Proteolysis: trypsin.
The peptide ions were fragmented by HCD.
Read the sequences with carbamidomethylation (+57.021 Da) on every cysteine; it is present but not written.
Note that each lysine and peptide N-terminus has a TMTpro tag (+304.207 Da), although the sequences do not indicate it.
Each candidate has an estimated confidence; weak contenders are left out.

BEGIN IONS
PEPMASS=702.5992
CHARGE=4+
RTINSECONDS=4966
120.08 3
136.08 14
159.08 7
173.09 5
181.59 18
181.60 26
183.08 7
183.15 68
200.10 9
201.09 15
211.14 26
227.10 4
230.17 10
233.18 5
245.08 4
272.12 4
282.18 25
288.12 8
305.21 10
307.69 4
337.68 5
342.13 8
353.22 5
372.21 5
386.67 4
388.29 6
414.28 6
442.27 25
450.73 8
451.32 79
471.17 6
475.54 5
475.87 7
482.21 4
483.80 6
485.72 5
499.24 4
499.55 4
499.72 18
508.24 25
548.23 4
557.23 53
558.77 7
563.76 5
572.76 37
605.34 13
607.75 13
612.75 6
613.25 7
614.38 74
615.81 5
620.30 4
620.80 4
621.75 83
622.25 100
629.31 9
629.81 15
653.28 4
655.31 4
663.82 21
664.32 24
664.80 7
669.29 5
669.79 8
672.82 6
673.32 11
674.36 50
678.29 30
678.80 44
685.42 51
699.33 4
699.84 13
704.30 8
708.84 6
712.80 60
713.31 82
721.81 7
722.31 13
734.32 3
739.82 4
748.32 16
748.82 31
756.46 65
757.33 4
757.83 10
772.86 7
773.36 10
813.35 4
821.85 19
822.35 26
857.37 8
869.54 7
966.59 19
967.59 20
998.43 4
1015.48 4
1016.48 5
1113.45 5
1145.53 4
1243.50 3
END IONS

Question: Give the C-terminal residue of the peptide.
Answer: K = lysine.

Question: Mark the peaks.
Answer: 451.32 is y1 +K, 614.38 is y2 +Y, 307.69 is y2 2+, 685.42 is y3 +A, 756.46 is y4 +A, 869.54 is y5 +I, 966.59 is y6 +P, 483.80 is y6 2+, 442.27 is b1 +H, 605.34 is b2 +Y, 386.67 is b3 2+ +S(ph), 998.43 is b5 +PE, 499.72 is b5 2+, 1113.45 is b6 +D, 557.23 is b6 2+, 621.75 is b7 2+ +E, 678.29 is b8 2+ +L, 721.81 is b9 2+ +S, 757.33 is b10 2+ +A, 821.85 is b11 2+ +E, 857.37 is b12 2+ +A, 674.36 is b3-H3PO4, 337.68 is b3-H3PO4 2+, 450.73 is b5-H3PO4 2+, 1015.48 is b6-H3PO4, 508.24 is b6-H3PO4 2+, 548.23 is b6-H2O 2+, 572.76 is b7-H3PO4 2+, 612.75 is b7-H2O 2+, 629.31 is b8-H3PO4 2+, 669.29 is b8-H2O 2+, 672.82 is b9-H3PO4 2+, 712.80 is b9-H2O 2+, 748.32 is b10-H2O 2+, 772.86 is b11-H3PO4 2+, 414.28 is a1, 159.08 is internal SA, 173.09 is internal AE-CO, 183.08 is internal AE-H2O, 183.15 is internal PI-CO, 200.10 is internal AQ, 201.09 is internal AE, 211.14 is internal PI, 227.10 is internal PE, 245.08 is internal ED, 272.12 is internal AEA, 282.18 is internal PIA, 288.12 is internal SAE, 342.13 is internal PED, 353.22 is internal PIAA, 471.17 is internal PEDE, 136.08 is imm(Y), 305.21 is cleaved tag, 613.25 is b7-H2O 2+ isotope, 622.25 is b7 2+ isotope, 669.79 is b8-H2O 2+ isotope, 678.80 is b8 2+ isotope, 713.31 is b9-H2O 2+ isotope, 773.36 is b11-H3PO4 2+ isotope, 822.35 is b11 2+ isotope, 967.59 is y6 isotope, 1016.48 is b6-H3PO4 isotope

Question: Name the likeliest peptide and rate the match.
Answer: HYS(ph)PEDELSAEAQPIAAYK
ID confidence: 0.99